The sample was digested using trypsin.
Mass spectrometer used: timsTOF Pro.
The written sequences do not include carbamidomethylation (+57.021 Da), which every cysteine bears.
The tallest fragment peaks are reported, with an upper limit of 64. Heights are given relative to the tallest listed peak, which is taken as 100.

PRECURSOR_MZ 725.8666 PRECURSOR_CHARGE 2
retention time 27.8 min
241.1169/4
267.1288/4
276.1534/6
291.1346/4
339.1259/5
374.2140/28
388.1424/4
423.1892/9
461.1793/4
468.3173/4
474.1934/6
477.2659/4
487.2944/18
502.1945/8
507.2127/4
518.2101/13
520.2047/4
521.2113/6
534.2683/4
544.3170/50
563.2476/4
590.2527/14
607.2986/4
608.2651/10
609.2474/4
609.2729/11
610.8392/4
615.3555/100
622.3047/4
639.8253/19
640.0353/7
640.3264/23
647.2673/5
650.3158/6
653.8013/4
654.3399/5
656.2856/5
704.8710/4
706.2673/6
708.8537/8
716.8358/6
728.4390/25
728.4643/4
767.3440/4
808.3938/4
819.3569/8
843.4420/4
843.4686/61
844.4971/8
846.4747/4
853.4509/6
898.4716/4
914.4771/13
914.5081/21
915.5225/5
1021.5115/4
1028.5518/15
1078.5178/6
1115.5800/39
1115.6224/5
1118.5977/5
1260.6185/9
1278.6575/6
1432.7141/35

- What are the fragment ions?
  374.2140 = y3 | 487.2944 = y4 | 544.3170 = y5 | 615.3555 = y6 | 728.4390 = y7 | 843.4686 = y8 | 914.5081 = y9 | 1028.5518 = y10 | 1115.5800 = y11 | 1278.6575 = y12 | 639.8253 = y12++ | 423.1892 = b4 | 608.2651 = b6 | 1260.6185 = y12-H2O | 520.2047 = b5-NH3 | 590.2527 = b6-H2O | 706.2673 = b7-NH3 | 819.3569 = b8-NH3 | 640.3264 = y12++ M+1

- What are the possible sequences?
  1. TAYSNADIAGLAQR, 0.99

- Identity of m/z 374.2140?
  The peak at m/z 374.2140 is y3: the last 3 residues (AQR), charge 1+.